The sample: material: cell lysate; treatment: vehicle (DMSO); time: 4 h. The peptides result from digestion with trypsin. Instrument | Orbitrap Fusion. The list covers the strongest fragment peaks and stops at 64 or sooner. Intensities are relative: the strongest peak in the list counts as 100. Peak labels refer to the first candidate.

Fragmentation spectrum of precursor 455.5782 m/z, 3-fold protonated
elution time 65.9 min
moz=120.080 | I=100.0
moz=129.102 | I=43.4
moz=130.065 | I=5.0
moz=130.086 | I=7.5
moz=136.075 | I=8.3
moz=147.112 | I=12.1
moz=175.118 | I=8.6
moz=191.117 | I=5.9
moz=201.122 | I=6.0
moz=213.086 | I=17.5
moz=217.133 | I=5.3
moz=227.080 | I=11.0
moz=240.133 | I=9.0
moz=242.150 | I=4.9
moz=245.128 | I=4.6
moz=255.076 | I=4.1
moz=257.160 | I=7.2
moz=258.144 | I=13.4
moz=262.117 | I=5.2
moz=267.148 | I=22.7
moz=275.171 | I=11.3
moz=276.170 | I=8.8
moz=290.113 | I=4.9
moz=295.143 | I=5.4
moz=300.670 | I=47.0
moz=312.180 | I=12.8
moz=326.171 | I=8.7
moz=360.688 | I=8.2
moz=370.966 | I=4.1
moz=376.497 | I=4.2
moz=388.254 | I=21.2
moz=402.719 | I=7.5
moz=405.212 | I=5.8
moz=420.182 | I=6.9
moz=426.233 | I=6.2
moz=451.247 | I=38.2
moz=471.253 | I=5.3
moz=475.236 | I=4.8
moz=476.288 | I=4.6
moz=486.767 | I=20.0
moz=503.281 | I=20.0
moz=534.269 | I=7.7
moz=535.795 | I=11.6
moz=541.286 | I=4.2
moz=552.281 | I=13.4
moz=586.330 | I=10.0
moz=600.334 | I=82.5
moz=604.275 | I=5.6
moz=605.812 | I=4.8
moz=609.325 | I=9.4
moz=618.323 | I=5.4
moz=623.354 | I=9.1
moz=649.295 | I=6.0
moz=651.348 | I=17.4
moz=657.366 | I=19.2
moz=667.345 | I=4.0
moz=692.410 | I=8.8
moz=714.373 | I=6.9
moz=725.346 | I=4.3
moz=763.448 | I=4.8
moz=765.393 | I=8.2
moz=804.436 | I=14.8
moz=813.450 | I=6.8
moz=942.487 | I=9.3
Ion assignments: y_1 = 147.112, y_2 = 275.171, y_3 = 388.254, y_4 = 503.281, y_5 = 600.334, y_5^2+ = 300.670, y_6 = 714.373, y_7 = 813.450, y_8 = 942.487, y_9^2+ = 535.795, y_10^2+ = 609.325, b_2 = 295.143, b_4 = 552.281, b_5 = 651.348, b_6 = 765.393, y_1-H2O = 129.102, y_1-NH3 = 130.086, y_2-H2O = 257.160, y_2-NH3 = 258.144, b_4-H2O = 534.269, a_2 = 267.148, a_5 = 623.354, internal-PD = 213.086, internal-IQ = 242.150, internal-FK = 276.170, internal-PDI = 326.171, internal-FKE = 405.212, internal-KEVN = 471.253, imm. F = 120.080
Candidate sequences: {"FFKEVNPDIQK": 0.99}
Modifications: none
Elemental formula: C64H97N15O18
Calculated mass: 1363.7136 Da
Bond coverage: 10 of 10
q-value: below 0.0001
Species: Enterocloster hominis
Observed mass: 1363.713 Da